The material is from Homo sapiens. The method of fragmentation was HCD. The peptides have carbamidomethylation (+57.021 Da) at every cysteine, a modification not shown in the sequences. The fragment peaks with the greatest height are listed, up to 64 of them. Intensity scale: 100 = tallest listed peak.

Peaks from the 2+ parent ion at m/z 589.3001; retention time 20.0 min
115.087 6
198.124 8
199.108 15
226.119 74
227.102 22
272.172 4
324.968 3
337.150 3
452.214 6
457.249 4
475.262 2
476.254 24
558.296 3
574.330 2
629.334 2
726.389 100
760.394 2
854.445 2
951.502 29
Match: PEPQPATGQPR
Certainty: 99%
Formula: C50H80N16O17
Calculated monoisotopic mass: 1176.5887 Da
Mass error: -2.6 ppm
Backbone bonds with an ion: 7 of 10
From protein: Protocadherin-12 (PCDH12, Q9NPG4)
Species: Homo sapiens
Observed mass: 1176.586 Da
Order not fixed by the main ion series: P1-E2, G8-Q9, P10-R11
Interpreted peaks: y7 726.389, int PQ 226.119, y9 951.502, y9++ 476.254, b2 227.102, a2 199.108, int PQ-CO 198.124, b4 452.214, y4 457.249, y2 272.172, y5 558.296, y8 854.445, y6 629.334